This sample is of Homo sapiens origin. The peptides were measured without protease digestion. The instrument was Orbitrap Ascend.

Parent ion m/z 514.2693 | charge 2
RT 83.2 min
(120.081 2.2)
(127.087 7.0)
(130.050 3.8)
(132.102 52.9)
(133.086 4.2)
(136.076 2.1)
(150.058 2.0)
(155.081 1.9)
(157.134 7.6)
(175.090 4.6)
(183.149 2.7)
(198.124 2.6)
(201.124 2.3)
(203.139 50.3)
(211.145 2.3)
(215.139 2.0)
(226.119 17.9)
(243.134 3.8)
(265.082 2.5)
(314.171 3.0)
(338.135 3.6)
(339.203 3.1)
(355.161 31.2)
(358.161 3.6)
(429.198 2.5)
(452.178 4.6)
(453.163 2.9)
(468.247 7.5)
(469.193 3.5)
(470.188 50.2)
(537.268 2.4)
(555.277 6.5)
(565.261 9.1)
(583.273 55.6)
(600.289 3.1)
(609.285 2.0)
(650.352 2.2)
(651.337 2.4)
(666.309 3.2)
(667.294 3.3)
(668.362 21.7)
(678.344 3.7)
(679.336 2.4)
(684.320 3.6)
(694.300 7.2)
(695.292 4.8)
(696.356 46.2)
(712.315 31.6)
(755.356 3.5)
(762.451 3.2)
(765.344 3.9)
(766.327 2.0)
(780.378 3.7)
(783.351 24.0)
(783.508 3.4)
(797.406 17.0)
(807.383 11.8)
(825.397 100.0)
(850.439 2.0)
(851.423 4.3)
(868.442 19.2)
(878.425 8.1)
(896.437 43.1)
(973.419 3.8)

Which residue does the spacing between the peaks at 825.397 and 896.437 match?
The residue matching the gap of 71.040 is alanine (A), residue mass 71.037.

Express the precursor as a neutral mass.
By the relation M = (m/z − 1.00728) × 2, M is 1026.524 Da.

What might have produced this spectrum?
  LPQEDLEAL - almost certain

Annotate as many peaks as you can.
ion	m/z
b7	825.397
b5	583.273
y1	132.102
y2	203.139
PQED internal	470.188
b6	696.356
b8	896.437
PQEDLE internal	712.315
PQE internal	355.161
a6	668.362
a8	868.442
PQ internal	226.119
a7	797.406
b7-H2O	807.383
b5-H2O	565.261
b8-H2O	878.425
b4	468.247
a5	555.277
LE internal	243.134
b6-H2O	678.344
EDL internal	358.161
b3	339.203
y3-H2O	314.171
a2	183.149
PQ-CO internal	198.124
DLEA internal	429.198
b6-NH3	679.336
b2	211.145
LE-CO internal	215.139

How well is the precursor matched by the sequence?
The calculated m/z is 514.2689, so the error is +0.7 ppm.

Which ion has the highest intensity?
Identity of m/z 825.397: b7 - the first 7 residues (LPQEDLE), charge 1+.

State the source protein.
Serine/threonine-protein phosphatase 2A 65 kDa regulatory subunit A alpha isoform (PPP2R1A, P30153), residues 235 to 243.